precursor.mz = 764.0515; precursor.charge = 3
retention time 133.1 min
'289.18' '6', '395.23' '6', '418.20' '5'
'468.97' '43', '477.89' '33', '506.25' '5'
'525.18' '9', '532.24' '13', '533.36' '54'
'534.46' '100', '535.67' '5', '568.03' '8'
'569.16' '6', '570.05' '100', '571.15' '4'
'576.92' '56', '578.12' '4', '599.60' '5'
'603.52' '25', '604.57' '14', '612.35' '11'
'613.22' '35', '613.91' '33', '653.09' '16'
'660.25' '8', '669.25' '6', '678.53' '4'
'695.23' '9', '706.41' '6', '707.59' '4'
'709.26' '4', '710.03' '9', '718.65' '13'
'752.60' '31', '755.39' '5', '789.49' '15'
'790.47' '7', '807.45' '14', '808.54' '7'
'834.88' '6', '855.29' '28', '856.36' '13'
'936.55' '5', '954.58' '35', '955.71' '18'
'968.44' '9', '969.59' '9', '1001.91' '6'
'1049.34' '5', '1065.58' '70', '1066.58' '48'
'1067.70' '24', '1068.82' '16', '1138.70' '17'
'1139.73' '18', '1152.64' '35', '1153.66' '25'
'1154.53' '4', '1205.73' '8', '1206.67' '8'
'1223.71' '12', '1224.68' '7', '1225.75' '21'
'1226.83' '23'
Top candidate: (+229.16)-YIAETFLASPIC(+57.02)YNENR
ID confidence: confident, 99%
Modified residues: a TMT 6/10/11-plex tag on the N-terminus and carbamidomethylation on C12 | Formula: C100[13C]4H157N24[15N]O31S | Mass error: +1.1 ppm | Bond coverage: 12 of 16 | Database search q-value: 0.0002 | From protein: Purine nucleoside phosphorylase DeoD-type (PAPYR_8343, A0ABQ8UCD8) | Residues: 41-57 | Precursor neutral mass: 2289.133 Da | Residues whose order the peaks leave open: Y1-I2, A3-E4, C12-Y13, N16-R17
Peak labels:
'289.18' '6' y2, '395.23' '6' none, '418.20' '5' y3
'468.97' '43' none, '477.89' '33' b6 2+, '506.25' '5' b2
'525.18' '9' none, '532.24' '13' y4, '533.36' '54' y8 2+
'534.46' '100' b7 2+, '535.67' '5' none, '568.03' '8' y9-H2O 2+
'569.16' '6' none, '570.05' '100' b8 2+, '571.15' '4' none
'576.92' '56' y9 2+, '578.12' '4' none, '599.60' '5' none
'603.52' '25' y10-H2O 2+, '604.57' '14' none, '612.35' '11' y10 2+
'613.22' '35' b9 2+, '613.91' '33' none, '653.09' '16' b10-H2O 2+
'660.25' '8' none, '669.25' '6' none, '678.53' '4' none
'695.23' '9' none, '706.41' '6' b4, '707.59' '4' none
'709.26' '4' none, '710.03' '9' none, '718.65' '13' b11 2+
'752.60' '31' none, '755.39' '5' none, '789.49' '15' b5-H2O or b12-H2O 2+
'790.47' '7' none, '807.45' '14' b5, '808.54' '7' b5 isotope
'834.88' '6' none, '855.29' '28' y6, '856.36' '13' y6 isotope
'936.55' '5' b6-H2O, '954.58' '35' b6, '955.71' '18' b6 isotope
'968.44' '9' y7, '969.59' '9' none, '1001.91' '6' none
'1049.34' '5' none, '1065.58' '70' y8, '1066.58' '48' y8 isotope
'1067.70' '24' none, '1068.82' '16' none, '1138.70' '17' b8
'1139.73' '18' none, '1152.64' '35' y9, '1153.66' '25' y9 isotope
'1154.53' '4' none, '1205.73' '8' none, '1206.67' '8' none
'1223.71' '12' y10, '1224.68' '7' y10 isotope, '1225.75' '21' b9
'1226.83' '23' none

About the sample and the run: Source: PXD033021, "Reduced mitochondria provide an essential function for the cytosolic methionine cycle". The sample analysed here came from Paratrimastix pyriformis. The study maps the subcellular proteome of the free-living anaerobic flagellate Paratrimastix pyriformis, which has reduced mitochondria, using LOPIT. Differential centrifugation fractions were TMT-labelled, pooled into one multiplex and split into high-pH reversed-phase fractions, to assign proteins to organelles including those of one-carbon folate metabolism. Conditions of this sample: material: cells; tmt channels: differential centrifugation subcellular fractions (LOPIT). The peptides result from digestion with trypsin. Note that the data were acquired on Orbitrap Fusion with CID fragmentation. Fragment tolerance: 0.5 m/z.